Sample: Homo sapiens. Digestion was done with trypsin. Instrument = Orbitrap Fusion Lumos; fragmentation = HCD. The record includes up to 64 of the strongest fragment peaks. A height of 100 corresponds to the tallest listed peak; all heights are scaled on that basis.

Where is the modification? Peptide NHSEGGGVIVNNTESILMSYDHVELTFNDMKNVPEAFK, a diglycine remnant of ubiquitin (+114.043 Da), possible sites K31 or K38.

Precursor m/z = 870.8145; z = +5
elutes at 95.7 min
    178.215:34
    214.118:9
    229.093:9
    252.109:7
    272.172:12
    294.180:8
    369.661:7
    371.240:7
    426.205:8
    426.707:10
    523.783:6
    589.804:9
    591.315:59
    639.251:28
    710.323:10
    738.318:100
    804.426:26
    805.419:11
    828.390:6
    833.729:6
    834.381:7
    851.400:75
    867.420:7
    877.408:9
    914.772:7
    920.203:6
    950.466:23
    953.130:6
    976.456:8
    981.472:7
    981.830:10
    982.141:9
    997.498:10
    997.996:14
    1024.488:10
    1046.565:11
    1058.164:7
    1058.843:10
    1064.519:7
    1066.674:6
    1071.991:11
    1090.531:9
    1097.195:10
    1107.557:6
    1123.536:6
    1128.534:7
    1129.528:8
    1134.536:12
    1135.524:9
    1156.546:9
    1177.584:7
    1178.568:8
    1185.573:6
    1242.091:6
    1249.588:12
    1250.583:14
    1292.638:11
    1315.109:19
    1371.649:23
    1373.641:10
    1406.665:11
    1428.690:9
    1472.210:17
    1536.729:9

y2 at 294.180 and y5 at 591.315 can be explained by K31 but not by K38. The location is K31: NHSEGGGVIVNNTESILMSYDHVELTFNDMK(gg)NVPEAFK.

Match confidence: confident, 99%
Interpreted peaks: b8 at 738.318 | b9 at 851.400 | y5 at 591.315 | b7 at 639.251 | y7 at 804.426 | b10 at 950.466 | y22(2+) at 1371.649 | y21(2+) at 1315.109 | y20(2+) at 1249.588 | y11 at 1406.665 | y10 at 1292.638 | y8 at 1046.565 | a8 at 710.323 | y25(3+) at 1024.488 | y12-NH3 at 1536.729 | NN internal at 229.093 | b27(3+) at 982.141 | VN internal at 214.118 | b12 at 1178.568 | y2 at 294.180 | b9(2+) at 426.205 | b9-NH3 at 834.381 | y26(3+) at 1058.164 | y9 at 1177.584 | y24(3+) at 981.472 | y22(3+) at 914.772 | b2 at 252.109 | b8(2+) at 369.661 | b11 at 1064.519 | parent-NH3(5+) at 867.420 | y8(2+) at 523.783